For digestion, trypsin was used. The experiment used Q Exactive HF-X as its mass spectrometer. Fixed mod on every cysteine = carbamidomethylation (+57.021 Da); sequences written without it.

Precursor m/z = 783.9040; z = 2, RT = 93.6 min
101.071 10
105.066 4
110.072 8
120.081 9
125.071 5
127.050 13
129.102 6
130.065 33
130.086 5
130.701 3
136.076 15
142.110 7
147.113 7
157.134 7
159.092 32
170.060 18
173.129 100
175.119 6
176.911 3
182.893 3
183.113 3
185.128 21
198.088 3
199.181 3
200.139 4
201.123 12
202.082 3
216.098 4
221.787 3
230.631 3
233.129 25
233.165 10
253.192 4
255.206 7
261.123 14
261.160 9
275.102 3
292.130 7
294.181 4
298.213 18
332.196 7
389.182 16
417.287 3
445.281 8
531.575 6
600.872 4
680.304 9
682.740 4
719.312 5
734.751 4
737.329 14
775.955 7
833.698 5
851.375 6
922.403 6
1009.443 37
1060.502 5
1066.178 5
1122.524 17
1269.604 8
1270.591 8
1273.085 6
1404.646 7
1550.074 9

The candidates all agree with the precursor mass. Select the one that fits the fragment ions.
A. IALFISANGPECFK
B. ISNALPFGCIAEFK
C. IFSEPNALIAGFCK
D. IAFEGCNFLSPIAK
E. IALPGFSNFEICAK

The peptide is IALFISANGPECFK (A). How many b and y ions match? 12 for A, 3 for B, 2 for C, 3 for D and 4 for E.

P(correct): 99%
Ions assigned: 120.081 is F immonium; 129.102 is y1-H2O; 130.086 is y1-NH3; 147.113 is y1; 157.134 is a2; 185.128 is b2; 294.181 is y2; 298.213 is b3; 332.196 is internal ALF; 417.287 is a4; 445.281 is b4; 680.304 is y5; 719.312 is y6-H2O; 737.329 is y6; 851.375 is y7; 922.403 is y8; 1009.443 is y9; 1122.524 is y10; 1269.604 is y11